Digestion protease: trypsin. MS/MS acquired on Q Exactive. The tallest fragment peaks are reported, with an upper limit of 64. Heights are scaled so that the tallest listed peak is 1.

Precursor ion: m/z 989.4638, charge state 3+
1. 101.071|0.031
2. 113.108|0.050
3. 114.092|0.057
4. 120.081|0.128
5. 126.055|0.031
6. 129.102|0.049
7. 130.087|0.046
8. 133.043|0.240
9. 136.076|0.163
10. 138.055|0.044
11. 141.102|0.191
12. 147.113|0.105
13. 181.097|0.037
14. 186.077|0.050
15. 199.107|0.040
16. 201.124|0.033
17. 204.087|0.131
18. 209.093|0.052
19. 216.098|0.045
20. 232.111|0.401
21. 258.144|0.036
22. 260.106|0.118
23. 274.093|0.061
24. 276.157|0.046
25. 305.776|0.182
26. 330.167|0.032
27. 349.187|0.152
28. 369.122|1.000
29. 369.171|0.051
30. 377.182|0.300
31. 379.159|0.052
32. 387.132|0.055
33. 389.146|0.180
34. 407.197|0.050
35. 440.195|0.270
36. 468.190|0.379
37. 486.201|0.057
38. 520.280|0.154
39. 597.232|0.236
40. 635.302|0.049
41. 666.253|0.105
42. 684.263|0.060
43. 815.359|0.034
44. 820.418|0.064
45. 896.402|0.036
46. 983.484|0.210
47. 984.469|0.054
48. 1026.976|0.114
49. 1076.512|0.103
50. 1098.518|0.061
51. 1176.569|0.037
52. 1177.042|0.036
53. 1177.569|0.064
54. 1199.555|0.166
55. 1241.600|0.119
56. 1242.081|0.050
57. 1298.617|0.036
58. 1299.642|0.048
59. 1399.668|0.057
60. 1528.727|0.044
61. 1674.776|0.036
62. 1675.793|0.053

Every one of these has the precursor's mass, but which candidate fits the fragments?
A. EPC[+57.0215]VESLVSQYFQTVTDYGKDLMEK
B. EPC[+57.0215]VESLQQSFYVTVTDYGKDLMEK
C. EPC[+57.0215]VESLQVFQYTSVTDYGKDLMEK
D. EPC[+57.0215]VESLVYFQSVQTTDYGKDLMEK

Option A, EPC[+57.0215]VESLVSQYFQTVTDYGKDLMEK.

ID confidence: high
Marked peaks: imm(Q) = 101.071 | imm(F) = 120.081 | y1-H2O = 129.102 | y1-NH3 = 130.087 | imm(C(cam)) = 133.043 | imm(Y) = 136.076 | y1 = 147.113 | a2 = 199.107 | int SL = 201.124 | b2-H2O = 209.093 | int SQ = 216.098 | int C[+57.0215]V-CO = 232.111 | y2-H2O = 258.144 | int C[+57.0215]V = 260.106 | y2 = 276.157 | int ESL = 330.167 | int YGK = 349.187 | b3-H2O = 369.122 | int FQT = 377.182 | int SQY = 379.159 | b3 = 387.132 | int C[+57.0215]VE = 389.146 | y3 = 407.197 | b4-H2O = 468.190 | b4 = 486.201 | y4 = 520.280 | b5-H2O = 597.232 | y5 = 635.302 | b6-H2O = 684.263 | b7 = 815.359 | y7 = 820.418 | b8-H2O = 896.402 | y8 = 983.484 | y17++ = 1026.976 | y18++ = 1076.512 | y9 = 1098.518 | y20++ = 1176.569 | y10 = 1199.555 | y11 = 1298.617 | y12 = 1399.668 | y14 = 1674.776 | y14 isotope = 1675.793